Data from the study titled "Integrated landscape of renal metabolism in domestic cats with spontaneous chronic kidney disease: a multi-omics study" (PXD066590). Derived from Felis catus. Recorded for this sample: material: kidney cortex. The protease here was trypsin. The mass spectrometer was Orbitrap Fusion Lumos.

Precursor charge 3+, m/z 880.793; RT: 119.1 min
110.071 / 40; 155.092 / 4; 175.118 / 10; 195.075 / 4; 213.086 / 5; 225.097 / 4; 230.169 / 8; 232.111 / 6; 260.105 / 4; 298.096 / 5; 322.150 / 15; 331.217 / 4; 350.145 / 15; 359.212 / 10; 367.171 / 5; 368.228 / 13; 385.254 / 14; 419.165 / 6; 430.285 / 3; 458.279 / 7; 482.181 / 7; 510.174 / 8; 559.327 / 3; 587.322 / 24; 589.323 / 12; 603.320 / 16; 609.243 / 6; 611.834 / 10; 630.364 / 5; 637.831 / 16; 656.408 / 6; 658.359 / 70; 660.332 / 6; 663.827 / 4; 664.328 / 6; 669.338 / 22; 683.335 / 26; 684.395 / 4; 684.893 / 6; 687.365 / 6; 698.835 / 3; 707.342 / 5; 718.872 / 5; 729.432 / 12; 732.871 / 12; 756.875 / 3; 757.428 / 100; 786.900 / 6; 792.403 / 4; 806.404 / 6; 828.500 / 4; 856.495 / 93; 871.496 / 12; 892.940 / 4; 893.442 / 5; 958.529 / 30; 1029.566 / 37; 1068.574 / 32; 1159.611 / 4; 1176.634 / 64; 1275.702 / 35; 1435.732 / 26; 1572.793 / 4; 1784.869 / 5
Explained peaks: {"imm(H)": 110.071, "y1+": 175.118, "int PD": 213.086, "intact tag": 230.169, "int C(+57.02)V-CO": 232.111, "int C(+57.02)V": 260.105, "int HC(+57.02)": 298.096, "a1+": 331.217, "int PDH": 350.145, "b1+": 359.212, "y3-NH3+": 368.228, "y3+": 385.254, "a2+": 430.285, "b2+": 458.279, "int PDHC(+57.02)": 510.174, "a3+": 559.327, "b3+": 587.322, "b9++": 603.320, "int PDHC(+57.02)V": 609.243, "a4+": 630.364, "y6+": 656.408, "b4+": 658.359, "b10++": 683.335, "a5+": 729.432, "b11++": 732.871, "b5+": 757.428, "y14++": 786.900, "b12++": 806.404, "a6+": 828.500, "b6+": 856.495, "y8+": 871.496, "y16++": 892.940, "y16++ 13C": 893.442, "y9+": 958.529, "y10+": 1029.566, "b8+": 1068.574, "y11-NH3+": 1159.611, "y11+": 1176.634, "y12+": 1275.702, "y13+": 1435.732, "y14+": 1572.793, "y16+": 1784.869}
Sequence: (+229.16)-EVEAVVPDHC(+57.02)VFASNTSALPIR
How sure: 99%
Formula: C113[13C]4H187N30[15N]O36S
Monoisotopic mass: 2639.3580 Da
Matched intensity: 84%
Bonds covered: 16 of 21
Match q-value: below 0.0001
Source protein: enoyl-CoA hydratase (HADHA, A0ABI7XMS2)
Species: Felis catus
Order taken from the database: P7-D8, N15-T16, S17-L19, P20-I21